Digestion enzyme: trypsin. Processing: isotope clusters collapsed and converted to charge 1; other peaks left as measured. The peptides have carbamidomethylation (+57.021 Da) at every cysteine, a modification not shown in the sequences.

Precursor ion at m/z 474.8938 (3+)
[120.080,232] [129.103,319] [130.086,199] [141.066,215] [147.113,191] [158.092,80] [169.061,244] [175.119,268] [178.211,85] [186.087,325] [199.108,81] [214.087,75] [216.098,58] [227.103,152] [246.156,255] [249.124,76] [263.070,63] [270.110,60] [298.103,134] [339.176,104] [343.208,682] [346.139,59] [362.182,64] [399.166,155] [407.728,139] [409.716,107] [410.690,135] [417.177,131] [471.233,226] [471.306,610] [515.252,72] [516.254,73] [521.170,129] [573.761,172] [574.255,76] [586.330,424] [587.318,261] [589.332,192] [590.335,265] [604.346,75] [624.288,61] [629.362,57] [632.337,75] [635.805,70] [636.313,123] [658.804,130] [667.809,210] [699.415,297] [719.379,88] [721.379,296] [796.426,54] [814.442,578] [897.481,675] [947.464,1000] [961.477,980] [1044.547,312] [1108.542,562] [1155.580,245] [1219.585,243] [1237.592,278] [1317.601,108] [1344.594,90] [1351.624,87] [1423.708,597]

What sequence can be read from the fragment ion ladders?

Given a precursor m/z of 474.8938 and a charge of 3+, the neutral mass equals 1421.660 Da.

Starting from water plus a proton (19.018), the y series reads from the C-terminus:
y1 175.119: +156.101 = R
y2 246.156: +71.037 = A
y3 343.208: +97.052 = P
y4 471.306: +128.098 = K
y5 586.330: +115.024 = D
y6 699.415: +113.085 = L/I
y7 814.442: +115.027 = D
y8 961.477: +147.035 = M(+15.99)
y9 1108.542: +147.065 = F
y10 1237.592: +129.050 = E
y11 1351.624: +114.032 = N
Last y -> MH+ (whole peptide): 71.04 = A

Peptide match ANEFM[+15.9949]DLDKPAR; calc. mass 1421.661 Da. Note that the steps do not separate L from I.

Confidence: confident
Peak annotations:
ion	m/z
y(1)	175.119
y(2)	246.156
y(3)	343.208
y(4)	471.306
y(5)	586.330
y(6)	699.415
y(7)	814.442
y(7)(2+)	407.728
y(8)	961.477
y(9)	1108.542
y(10)	1237.592
y(11)	1351.624
b(2)	186.087
y(7)-H2O	796.426
y(8)-CH4SO	897.481
y(9)-CH4SO	1044.547
y(10)-H2O	1219.585
y(11)-NH3(2+)	667.809
b(2)-NH3	169.061
b(3)-NH3	298.103
a(2)	158.092
internal M[+15.9949]D	263.070
Imm-F	120.080